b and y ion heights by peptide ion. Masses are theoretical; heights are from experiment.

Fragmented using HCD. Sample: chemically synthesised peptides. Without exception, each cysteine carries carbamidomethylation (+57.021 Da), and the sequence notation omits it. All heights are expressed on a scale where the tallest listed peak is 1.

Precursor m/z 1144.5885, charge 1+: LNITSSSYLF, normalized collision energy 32
	228.134;1.000 b2
	279.170;0.080 y2
	341.218;0.340 b3
	442.266;0.300 b4
	529.298;0.090 b5
	616.330;0.060 b6
	703.362;0.090 b7
	804.377;0.020 y7
	866.425;0.120 b8
	979.509;0.030 b9

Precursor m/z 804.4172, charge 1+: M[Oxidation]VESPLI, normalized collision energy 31
	245.186;0.220 y2
	247.111;0.810 b2
	342.239;1.000 y3
	376.154;0.600 b3
	429.271;0.380 y4
	463.186;0.430 b4
	560.238;0.070 b5
	673.323;0.160 b6

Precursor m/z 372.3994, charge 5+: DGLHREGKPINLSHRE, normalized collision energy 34
	148.060;0.070 y1
	173.056;0.070 b2
	221.114;0.250 y3^2
	264.630;0.170 y4^2
	290.154;0.040 b5^2
	304.162;0.320 y2
	321.172;0.120 y5^2
	322.510;0.220 y8^3
	378.193;0.200 y6^2
	383.186;0.030 b7^2
	423.199;0.040 b4
	434.735;0.100 y7^2
	441.220;0.720 y3
	444.246;0.070 b12^3
	447.233;0.080 b8^2
	479.264;0.030 y12^3
	483.262;0.140 y8^2
	524.950;0.090 y13^3
	528.253;1.000 y4
	552.301;0.020 b10^2
	609.323;0.080 b11^2
	641.337;0.200 y5
	755.379;0.240 y6
	765.364;0.020 b7
	868.464;0.040 y7
	965.516;0.010 y8

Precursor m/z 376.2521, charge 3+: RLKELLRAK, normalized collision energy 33
	147.113;0.170 y1
	218.150;0.070 y2
	244.171;0.030 y4^2
	264.169;0.380 b4^2
	270.192;0.470 b2
	300.713;0.090 y5^2
	320.711;0.090 b5^2
	374.251;0.290 y3
	398.287;0.590 b3
	455.303;0.100 b7^2
	487.335;1.000 y4
	490.822;0.050 b8^2
	527.330;0.360 b4
	600.419;0.690 y5
	640.414;0.090 b5
	729.462;0.300 y6
	857.557;0.030 y7

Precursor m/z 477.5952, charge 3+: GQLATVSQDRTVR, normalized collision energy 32
	175.119;0.080 y1
	186.087;0.390 b2
	266.172;0.070 y4^2
	299.171;0.070 b3
	375.235;0.010 y3
	431.230;0.090 y7^2
	480.765;0.120 y8^2
	531.289;0.420 y9^2
	566.807;0.890 y10^2
	623.349;1.000 y11^2

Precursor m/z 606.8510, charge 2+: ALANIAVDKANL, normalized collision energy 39
	132.102;0.090 y1
	185.128;1.000 b2
	246.145;0.030 y2
	256.166;0.280 b3
	317.182;0.020 y3
	370.208;0.350 b4
	445.277;0.170 y4
	483.293;0.080 b5
	560.304;0.180 y5
	659.372;0.150 y6
	730.409;0.200 y7
	843.493;0.030 y8
	967.557;0.020 b10
	1028.573;0.030 y10

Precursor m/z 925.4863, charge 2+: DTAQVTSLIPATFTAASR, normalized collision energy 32
	175.119;0.020 y1
	217.082;0.070 b2
	262.151;0.010 y2
	288.119;0.040 b3
	333.188;0.010 y3
	404.225;0.020 y4
	416.178;0.130 b4
	505.273;0.020 y5
	515.246;0.080 b5
	616.294;0.030 b6
	652.341;0.020 y6
	703.326;0.010 b7
	753.389;0.020 y7
	816.410;0.020 b8
	824.426;0.020 y8
	921.479;1.000 y9
	929.494;0.010 b9
	1034.563;0.320 y10
	1147.647;0.130 y11
	1234.679;0.210 y12
	1335.727;0.410 y13
	1434.795;0.120 y14

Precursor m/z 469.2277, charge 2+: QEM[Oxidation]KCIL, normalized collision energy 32
	132.102;1.000 y1
	245.186;0.253 y2
	405.217;0.398 y3
	533.239;0.361 b4
	533.312;0.229 y4
	680.347;0.217 y5
	693.269;0.217 b5

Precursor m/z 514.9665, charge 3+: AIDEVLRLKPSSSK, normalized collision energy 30
	147.113;0.040 y1
	185.128;0.080 b2
	234.145;0.010 y2
	300.155;0.020 b3
	321.177;0.010 y3
	451.775;0.010 y8^2
	505.262;0.100 y5
	508.317;0.030 y9^2
	557.851;0.050 y10^2
	622.372;0.110 y11^2
	679.886;1.000 y12^2
	736.428;0.080 y13^2

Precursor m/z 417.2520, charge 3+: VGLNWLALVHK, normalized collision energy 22
	147.113;0.040 y1
	157.097;0.060 b2
	248.666;0.030 y4^2
	270.181;0.010 b3
	284.172;0.090 y2
	340.726;0.020 y6^2
	383.240;0.080 y3
	384.224;0.030 b4
	433.766;0.020 y7^2
	490.787;0.170 y8^2
	496.324;0.140 y4
	547.329;0.200 y9^2
	567.361;0.550 y5
	570.303;0.140 b5
	575.840;1.000 y10^2
	680.445;0.110 y6
	683.388;0.030 b6
	754.425;0.010 b7
	866.525;0.060 y7
	867.509;0.040 b8
	980.568;0.030 y8

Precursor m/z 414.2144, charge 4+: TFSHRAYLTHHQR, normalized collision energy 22
	220.622;0.070 y3^2
	249.123;0.050 b2
	289.151;0.020 y4^2
	303.178;0.020 y2
	394.548;0.020 y9^3
	396.217;0.010 y6^2
	440.236;0.110 y3
	469.245;1.000 y11^3
	513.267;0.020 y8^2
	518.268;0.300 y12^3
	577.295;0.010 y4

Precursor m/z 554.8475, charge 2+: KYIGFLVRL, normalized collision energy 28
	288.203;0.030 y2
	292.166;0.200 b2
	405.250;0.170 b3
	462.271;0.030 b4
	489.300;0.040 b8^2
	500.355;0.090 y4
	609.340;0.030 b5
	647.424;0.110 y5
	704.445;0.800 y6
	722.424;0.020 b6
	817.529;1.000 y7
	821.492;0.020 b7
	980.593;0.710 y8